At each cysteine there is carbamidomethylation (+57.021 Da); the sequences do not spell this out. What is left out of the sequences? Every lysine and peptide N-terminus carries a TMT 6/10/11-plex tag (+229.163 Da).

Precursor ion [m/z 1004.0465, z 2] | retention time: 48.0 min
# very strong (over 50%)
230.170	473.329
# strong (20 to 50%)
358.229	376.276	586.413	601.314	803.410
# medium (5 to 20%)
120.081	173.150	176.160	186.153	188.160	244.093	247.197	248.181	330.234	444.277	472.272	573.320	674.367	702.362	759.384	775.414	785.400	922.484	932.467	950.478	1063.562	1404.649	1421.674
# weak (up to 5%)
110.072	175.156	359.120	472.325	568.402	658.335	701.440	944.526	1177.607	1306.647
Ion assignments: 376.276 (y1 +K) | 473.329 (y2 +P) | 586.413 (y3 +L) | 701.440 (y4 +D) | 944.526 (y6 +NE) | 358.229 (b1 +Q) | 472.272 (b2 +N) | 601.314 (b3 +E) | 702.362 (b4 +T) | 803.410 (b5 +T) | 950.478 (b6 +F) | 1063.562 (b7 +L) | 1177.607 (b8 +N) | 1306.647 (b9 +E) | 1421.674 (b10 +D) | 568.402 (y3-18) | 785.400 (b5-18) | 932.467 (b6-18) | 1404.649 (b10-17) | 330.234 (a1) | 444.277 (a2) | 573.320 (a3) | 674.367 (a4) | 775.414 (a5) | 922.484 (a6) | 244.093 (int NE) | 359.120 (int NED) | 120.081 (imm. F) | 230.170 (cleaved tag)
First choice: QNETTFLNEDLPK (0.99)
Matched intensity: 89%
Bonds covered: 12 of 12
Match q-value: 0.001
Protein's organism: Plasmodium falciparum

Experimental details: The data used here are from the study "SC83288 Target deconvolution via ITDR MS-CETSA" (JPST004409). The sample was obtained from Plasmodium falciparum. Sample conditions: run type: fraction series; material: live cells; treatment: SC83288 dose series and vehicle (DMSO); thermal challenge temperature: 37 °C; TMT channels: 10-point SC83288 concentration range and DMSO; fraction: 8. Protease used: trypsin. The peptide ions were fragmented by HCD; the mass spectrometer was Q Exactive.